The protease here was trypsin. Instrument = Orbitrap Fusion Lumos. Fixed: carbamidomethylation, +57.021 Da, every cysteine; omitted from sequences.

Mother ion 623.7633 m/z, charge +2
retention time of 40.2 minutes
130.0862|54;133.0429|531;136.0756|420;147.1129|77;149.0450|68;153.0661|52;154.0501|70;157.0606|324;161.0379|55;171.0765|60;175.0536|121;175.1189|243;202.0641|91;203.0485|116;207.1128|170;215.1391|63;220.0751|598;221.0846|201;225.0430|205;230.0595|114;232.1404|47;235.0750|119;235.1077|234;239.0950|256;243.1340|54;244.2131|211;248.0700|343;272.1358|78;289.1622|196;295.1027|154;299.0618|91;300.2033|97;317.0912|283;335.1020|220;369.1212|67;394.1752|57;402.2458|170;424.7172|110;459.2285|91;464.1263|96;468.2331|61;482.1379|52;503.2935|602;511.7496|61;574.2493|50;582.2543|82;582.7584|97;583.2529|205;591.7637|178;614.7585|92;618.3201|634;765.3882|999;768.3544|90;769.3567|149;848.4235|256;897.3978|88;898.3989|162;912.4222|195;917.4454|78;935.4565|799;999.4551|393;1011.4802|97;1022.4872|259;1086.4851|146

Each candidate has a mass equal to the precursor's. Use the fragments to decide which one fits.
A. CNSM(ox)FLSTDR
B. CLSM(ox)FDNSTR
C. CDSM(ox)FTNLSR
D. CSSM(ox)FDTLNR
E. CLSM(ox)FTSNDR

D
In terms of matched b and y ions, the counts are 2 for A, 2 for B, 2 for C, 12 for D and 2 for E.

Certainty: almost certain
Matched peaks: {"133.0429": "a1", "175.1189": "y1", "215.1391": "int. TL", "220.0751": "a2", "230.0595": "b2-H2O", "235.0750": "int. SM(ox)", "248.0700": "b2", "272.1358": "y2-NH3", "289.1622": "y2", "317.0912": "b3-H2O", "335.1020": "b3", "402.2458": "y3", "464.1263": "b4-H2O", "482.1379": "b4", "503.2935": "y4", "591.7637": "precursor-CH4SO++", "614.7585": "precursor-H2O++", "618.3201": "y5", "765.3882": "y6", "848.4235": "y7-CH4SO", "912.4222": "y7", "935.4565": "y8-CH4SO", "999.4551": "y8", "1022.4872": "y9-CH4SO", "1086.4851": "y9"}
Likely also present: YAIESVSTCSK/2 at m/z 622.80, with y1 147.1129, b2 235.1077, y3 394.1752, y5 582.2543, y7 768.3544, y8 897.3978